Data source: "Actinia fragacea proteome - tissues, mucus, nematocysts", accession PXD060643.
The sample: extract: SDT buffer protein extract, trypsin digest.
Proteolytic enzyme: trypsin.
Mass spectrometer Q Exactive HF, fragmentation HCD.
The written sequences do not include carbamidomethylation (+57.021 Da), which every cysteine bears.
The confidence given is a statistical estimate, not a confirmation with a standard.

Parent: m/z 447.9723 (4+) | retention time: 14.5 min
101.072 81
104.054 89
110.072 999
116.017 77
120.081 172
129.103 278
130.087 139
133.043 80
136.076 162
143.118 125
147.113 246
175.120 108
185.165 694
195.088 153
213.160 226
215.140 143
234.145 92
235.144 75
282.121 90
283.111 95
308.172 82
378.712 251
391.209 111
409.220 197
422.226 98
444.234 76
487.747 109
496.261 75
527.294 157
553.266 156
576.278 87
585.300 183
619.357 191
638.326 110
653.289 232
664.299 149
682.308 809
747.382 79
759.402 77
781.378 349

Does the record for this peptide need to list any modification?
None.

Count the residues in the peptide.
It has 16 residues.

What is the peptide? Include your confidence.
  HGLTPLHMSCQGSHVK, 0.99

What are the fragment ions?
101.072 [Q immonium], 104.054 [M immonium], 110.072 [H immonium], 129.103 [y1-H2O], 130.087 [y1-NH3], 133.043 [C(cam) immonium], 147.113 [y1], 195.088 [b2], 215.140 [int(LT)], 282.121 [int(GSH)], 308.172 [b3], 378.712 [b7^2+], 391.209 [b4-H2O], 409.220 [b4], 444.234 [b8^2+], 487.747 [b9^2+], 527.294 [y5], 619.357 [b6], 638.326 [y6-NH3]
Another precursor seems to contribute: IVEMSTSK, 2+, precursor 447.73. Ions: 213.160 [b2], 234.145 [y2], 422.226 [y4], 553.266 [y5], 682.308 [y6], 781.378 [y7]